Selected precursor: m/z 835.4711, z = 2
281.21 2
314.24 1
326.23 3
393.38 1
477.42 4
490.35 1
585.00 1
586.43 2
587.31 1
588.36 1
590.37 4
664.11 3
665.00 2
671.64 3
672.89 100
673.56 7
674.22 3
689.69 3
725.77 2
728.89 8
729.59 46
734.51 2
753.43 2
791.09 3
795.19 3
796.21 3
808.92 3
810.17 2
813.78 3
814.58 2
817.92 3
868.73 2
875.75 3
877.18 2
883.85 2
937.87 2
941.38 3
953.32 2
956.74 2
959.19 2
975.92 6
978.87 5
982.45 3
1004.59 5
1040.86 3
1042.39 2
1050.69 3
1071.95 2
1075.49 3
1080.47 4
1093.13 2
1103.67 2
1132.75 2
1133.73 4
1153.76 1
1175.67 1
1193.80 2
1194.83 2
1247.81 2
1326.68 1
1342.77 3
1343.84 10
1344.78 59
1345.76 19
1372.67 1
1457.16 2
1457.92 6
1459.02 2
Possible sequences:
1. IVIPNEESVVIYYK[+4.0251] (0.99)
PTMs: a SILAC label on K14 | Molecular formula: C79H120[2H]4N16O23 | Mass error: +0.0 ppm | Share of listed intensity explained: 67% | Bonds covered: 10 of 13 | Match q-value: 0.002 | From protein: Exosome RNA helicase MTR4 (MTREX, P42285) | Protein positions: 615-628 | Observed mass: 1668.928 Da | Residues the ladder does not order: I1-V2, S8-V9, Y13-K14
Matched peaks: 314.24 -> y2, 326.23 -> b3, 477.42 -> y3, 590.37 -> y4, 672.89 -> y11(2+), 689.69 -> y5, 729.59 -> y12(2+), 875.75 -> y7, 1004.59 -> y8, 1080.47 -> b10, 1133.73 -> y9, 1193.80 -> b11, 1194.83 -> b11 M+1, 1247.81 -> y10, 1344.78 -> y11, 1345.76 -> y11 M+1, 1457.92 -> y12, 1459.02 -> y12 M+1

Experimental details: The sample under study is from Homo sapiens. The sample: strain: HEK293 Flp-In T-REx; material: GFP-Trap immunoprecipitate from whole-cell extract; treatment: doxycycline induction of GFP-tagged bait; time: 3 h induction; extract: SDS-PAGE gel slices, in-gel trypsin digest; mixed silac conditions: parental control cells (light), GFP-NHP2 (medium), GFP-GAR1 (heavy). The proteins had been digested by trypsin. Spectrometer: LTQ Orbitrap Elite. The fragment scans are low resolution (about ±0.5 m/z).